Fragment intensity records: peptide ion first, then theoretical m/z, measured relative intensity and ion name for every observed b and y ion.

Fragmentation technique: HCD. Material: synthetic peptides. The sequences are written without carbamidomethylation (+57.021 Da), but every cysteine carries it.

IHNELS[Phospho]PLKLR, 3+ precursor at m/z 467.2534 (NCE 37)
175.119 519 y1
208.653 30 y3++
251.150 669 b2
288.203 559 y2
313.721 180 y5++
365.193 140 b3
416.298 999 y3
494.236 200 b4
529.382 709 y4
626.435 410 y5

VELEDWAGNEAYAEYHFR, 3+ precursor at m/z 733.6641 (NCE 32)
175.119 100 y1
229.118 999 b2
230.127 110 y3++
322.187 150 y2
342.202 130 b3
459.246 190 y3
471.245 20 b4
493.230 50 y7++
528.749 40 y8++
586.272 40 b5
593.270 30 y9++
622.310 290 y4
650.291 20 y10++
678.802 170 y11++
714.321 190 y12++
751.352 240 y5
772.351 30 b6
807.360 100 y13++
822.389 500 y6
843.388 10 b7
864.874 130 y14++
929.395 90 y15++
985.453 509 y7
985.937 80 y16++
1056.490 360 y8
1185.532 130 y9
1299.575 60 y10
1356.597 210 y11
1427.634 110 y12

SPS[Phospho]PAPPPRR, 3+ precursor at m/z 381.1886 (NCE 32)
175.119 160 y1
185.092 200 b2
263.166 150 y4++
311.693 999 y5++
347.211 210 y6++
352.090 20 b3
395.738 400 y7++
428.273 60 y3
479.237 20 y8++
525.326 160 y4
622.378 200 y5
693.415 40 y6

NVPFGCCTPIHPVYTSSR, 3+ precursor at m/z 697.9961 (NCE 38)
175.119 160 y1
214.119 90 b2
349.183 20 y3
405.211 70 y7++
450.231 80 y4
473.741 60 y8++
578.809 50 y10++
613.294 210 y5
629.333 10 y11++
709.348 20 y12++
712.362 100 y6
809.415 999 y7
817.874 70 y14++
891.409 50 y15++
939.935 20 y16++
946.474 240 y8
1059.558 20 y9
1156.611 370 y10
1257.659 60 y11
1417.689 20 y12

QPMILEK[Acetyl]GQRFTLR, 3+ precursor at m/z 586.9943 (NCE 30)
175.119 30 y1
439.254 60 y7++
524.307 150 y8++
588.828 420 y9++
645.370 999 y10++
701.912 250 y11++
767.432 430 y12++
815.958 20 y13++

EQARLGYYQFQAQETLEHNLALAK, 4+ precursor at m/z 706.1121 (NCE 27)
147.113 120 y1
218.150 150 y2
258.108 90 b2
329.146 30 b3
331.234 70 y3
383.732 40 y7++
402.271 80 y4
409.711 30 b7++
448.253 10 y8++
485.247 40 b4
491.243 60 b8++
504.795 30 y9++
515.355 30 y5
522.614 20 y14+++
555.272 150 b9++
555.319 80 y10++
571.637 100 y15+++
598.331 30 b5
614.323 20 y16+++
619.841 110 y11++
628.807 80 b10++
629.398 70 y6
655.352 70 b6
668.678 40 y17+++
683.870 240 y12++
692.836 40 b11++
719.388 999 y13++
728.354 30 b12++
766.457 130 y7
779.734 10 y20+++
783.418 519 y14++
818.416 340 b7
831.768 20 y21+++
855.447 160 y22+++
856.952 889 y15++
895.500 130 y8
898.133 10 y23+++
920.981 180 y16++
981.479 270 b8
1002.513 40 y17++
1008.584 70 y9
1109.537 190 b9
1109.631 60 y10
1210.585 10 b20++
1256.606 50 b10
1366.733 30 y12
1437.770 40 y13

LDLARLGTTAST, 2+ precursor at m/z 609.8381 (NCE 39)
120.066 999 y1
207.098 789 y2
229.118 689 b2
278.135 20 y3
342.202 160 b3
370.227 20 b7++
413.239 50 b4
569.341 260 b5
682.425 40 b6
739.446 100 b7
806.437 70 y8
840.494 120 b8
877.474 140 y9
941.541 220 b9
990.558 140 y10
1012.579 150 b10
1099.611 30 b11
1105.585 100 y11

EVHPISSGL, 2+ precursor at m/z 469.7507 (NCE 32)
132.102 829 y1
189.123 559 y2
276.155 50 y3
363.187 30 y4
366.177 999 b3
463.230 70 b4
573.324 20 y6
576.314 180 b5
663.346 110 b6
750.378 50 b7
807.400 230 b8

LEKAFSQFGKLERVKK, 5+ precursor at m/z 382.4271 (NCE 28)
147.113 330 y1
243.134 90 b2
258.173 20 y6+++
265.692 30 y4++
275.208 100 y2
319.878 60 y8+++
330.214 30 y5++
338.687 10 b6++
368.901 140 y9+++
374.276 20 y3
386.756 220 y6++
411.587 20 y10+++
440.598 250 y11+++
442.266 60 b4
450.803 170 y7++
476.250 50 b8++
479.314 829 y8++
489.621 240 y12+++
513.300 330 y13+++
530.377 50 y4
552.848 999 y9++
555.998 50 y14+++
568.809 30 b10++
616.877 130 y10++
625.351 30 b11++
659.420 160 y5
660.393 639 y11++
733.928 90 y12++
769.446 20 y13++
772.504 210 y6
900.599 20 y7
957.620 40 y8
1104.689 20 y9

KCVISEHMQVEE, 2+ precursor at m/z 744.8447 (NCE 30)
148.060 300 y1
277.103 80 y2
289.133 160 b2
376.171 70 y3
388.201 90 b3
427.713 310 b7++
493.233 270 b8++
501.285 80 b4
504.230 40 y4
557.263 999 b9++
588.317 30 b5
606.797 440 b10++
671.318 350 b11++
717.360 100 b6
772.329 100 y6
854.419 190 b7
901.372 40 y7
985.459 240 b8
988.404 120 y8
1101.488 90 y9
1113.518 110 b9
1200.557 90 y10
1212.586 60 b10

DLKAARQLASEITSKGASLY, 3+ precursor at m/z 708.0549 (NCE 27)
182.081 929 y1
229.118 150 b2
295.165 240 y2
357.213 60 b3
382.197 60 y3
392.227 40 b7++
428.250 130 b4
448.769 190 b8++
484.288 470 b9++
499.287 30 b5
510.256 60 y5
527.804 210 b10++
592.325 999 b11++
648.867 659 b12++
699.391 330 b13++
725.383 320 y7
742.907 120 b14++
783.447 30 b7
806.954 130 b15++
812.439 50 y15++
826.430 819 y8
835.465 60 b16++
847.957 230 y16++
870.984 260 b17++
883.476 759 y17++
896.531 60 b8
914.500 370 b18++
939.515 280 y9
947.523 250 y18++
967.568 110 b9
971.042 579 b19++
1054.600 40 b10
1068.557 100 y10
1155.589 200 y11
1183.643 80 b11
1226.626 50 y12
1296.727 20 b12